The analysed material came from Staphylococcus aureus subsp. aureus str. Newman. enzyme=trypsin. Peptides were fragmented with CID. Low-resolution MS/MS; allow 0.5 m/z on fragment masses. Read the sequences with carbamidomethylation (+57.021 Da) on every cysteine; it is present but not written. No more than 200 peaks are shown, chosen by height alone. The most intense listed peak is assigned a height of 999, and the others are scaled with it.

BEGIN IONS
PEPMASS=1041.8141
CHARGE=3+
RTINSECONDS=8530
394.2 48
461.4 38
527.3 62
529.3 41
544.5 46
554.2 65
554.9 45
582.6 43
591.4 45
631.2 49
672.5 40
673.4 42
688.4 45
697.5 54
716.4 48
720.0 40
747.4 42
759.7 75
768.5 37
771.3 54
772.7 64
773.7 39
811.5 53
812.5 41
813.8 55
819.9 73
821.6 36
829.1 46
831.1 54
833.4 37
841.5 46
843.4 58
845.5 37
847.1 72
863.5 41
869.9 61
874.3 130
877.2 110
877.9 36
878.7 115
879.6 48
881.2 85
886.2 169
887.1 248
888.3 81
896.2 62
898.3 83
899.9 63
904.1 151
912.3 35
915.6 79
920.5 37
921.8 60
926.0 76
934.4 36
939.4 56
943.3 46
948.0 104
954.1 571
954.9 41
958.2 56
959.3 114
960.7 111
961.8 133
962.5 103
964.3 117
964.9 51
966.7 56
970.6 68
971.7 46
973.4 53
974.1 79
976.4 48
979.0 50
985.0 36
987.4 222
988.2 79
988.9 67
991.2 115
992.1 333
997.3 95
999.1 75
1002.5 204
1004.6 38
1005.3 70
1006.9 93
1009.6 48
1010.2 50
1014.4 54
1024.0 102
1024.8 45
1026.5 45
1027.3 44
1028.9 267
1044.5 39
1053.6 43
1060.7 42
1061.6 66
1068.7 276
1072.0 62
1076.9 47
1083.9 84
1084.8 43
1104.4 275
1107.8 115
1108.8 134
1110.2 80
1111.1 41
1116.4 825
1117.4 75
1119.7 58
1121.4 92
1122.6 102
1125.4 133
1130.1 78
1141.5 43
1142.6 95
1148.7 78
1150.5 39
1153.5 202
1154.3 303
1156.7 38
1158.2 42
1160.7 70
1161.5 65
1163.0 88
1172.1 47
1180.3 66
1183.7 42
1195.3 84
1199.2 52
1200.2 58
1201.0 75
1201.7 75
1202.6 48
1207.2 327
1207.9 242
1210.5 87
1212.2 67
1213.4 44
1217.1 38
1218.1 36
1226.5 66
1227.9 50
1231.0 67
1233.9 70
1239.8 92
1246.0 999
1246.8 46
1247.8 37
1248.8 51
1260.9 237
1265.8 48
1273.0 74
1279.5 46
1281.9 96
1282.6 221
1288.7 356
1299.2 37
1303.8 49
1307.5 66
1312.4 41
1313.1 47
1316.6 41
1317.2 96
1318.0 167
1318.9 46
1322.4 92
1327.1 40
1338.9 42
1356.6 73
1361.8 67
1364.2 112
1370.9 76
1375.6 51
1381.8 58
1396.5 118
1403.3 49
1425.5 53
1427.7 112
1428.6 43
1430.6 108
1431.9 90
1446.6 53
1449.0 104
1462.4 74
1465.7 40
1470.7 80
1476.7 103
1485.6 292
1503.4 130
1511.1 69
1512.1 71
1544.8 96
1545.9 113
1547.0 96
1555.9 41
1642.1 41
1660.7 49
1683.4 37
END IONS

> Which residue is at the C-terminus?
K (lysine).

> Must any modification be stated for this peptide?
Yes (a heavy SILAC label on K26).

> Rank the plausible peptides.
HDVSNEESYQELLDFSNELDSQFELK(+8) (prob. 0.99)

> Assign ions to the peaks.
874.3 [y7], 881.2 [b8-NH3], 898.3 [b8], 987.4 [y8], 988.2 [y8 iso1], 1116.4 [y9], 1117.4 [y9 iso1], 1125.4 [b19²⁺], 1364.2 [b23²⁺]

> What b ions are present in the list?
b8, b19 and b23.

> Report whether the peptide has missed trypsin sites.
No.

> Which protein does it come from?
Glucose-6-phosphate 1-dehydrogenase (zwf, A0A0H3KGM7), residues 88 to 113.

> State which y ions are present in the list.
y7, y8 and y9.